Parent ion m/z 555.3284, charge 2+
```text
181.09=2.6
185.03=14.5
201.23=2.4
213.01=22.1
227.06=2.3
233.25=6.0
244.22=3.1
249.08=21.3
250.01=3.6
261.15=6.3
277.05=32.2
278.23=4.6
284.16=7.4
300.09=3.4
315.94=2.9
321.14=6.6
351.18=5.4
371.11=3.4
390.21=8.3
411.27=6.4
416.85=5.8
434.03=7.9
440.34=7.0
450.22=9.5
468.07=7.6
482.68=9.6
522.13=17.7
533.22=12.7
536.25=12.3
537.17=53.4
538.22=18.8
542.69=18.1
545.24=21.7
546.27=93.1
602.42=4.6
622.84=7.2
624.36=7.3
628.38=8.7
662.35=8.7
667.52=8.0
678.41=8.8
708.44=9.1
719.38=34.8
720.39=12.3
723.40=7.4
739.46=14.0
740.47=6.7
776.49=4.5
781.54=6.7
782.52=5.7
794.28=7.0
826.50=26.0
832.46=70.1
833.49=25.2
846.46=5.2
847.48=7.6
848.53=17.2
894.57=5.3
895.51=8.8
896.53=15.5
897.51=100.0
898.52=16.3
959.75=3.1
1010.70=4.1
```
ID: VLASDAAAFLK[Label:2H(4)], 0.99
Precursor mass error: -0.7 ppm
Backbone bonds with an ion: 9 of 10
Measured neutral mass: 1108.642 Da
Residues whose order the peaks leave open: L10-K11
Identified fragments:
y5^2 277.05
b3 284.16
b4 371.11
y3 411.27
precursor-H2O^2 546.27
y6 624.36
b7 628.38
y7 739.46
y7 iso1 740.47
y8 826.50
b9 846.46
y9 897.51
y9 iso1 898.52
y10 1010.70

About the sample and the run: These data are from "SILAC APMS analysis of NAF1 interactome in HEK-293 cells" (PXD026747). Organism: Homo sapiens. Affinity purification of GFP-tagged H/ACA RNP proteins (NAF1, NHP2, GAR1) from inducible HEK293 cells with SILAC labelling against control cells without the tagged protein. The aim is to map the interactome and the assembly intermediates of box H/ACA RNPs. Conditions of this sample: strain: Flp-In T-REx 293; material: cells; time: 3 h induction. Enzyme used for proteolysis: trypsin. Instrument of acquisition: LTQ Orbitrap Elite. The fragment scans are low resolution (about ±0.5 m/z).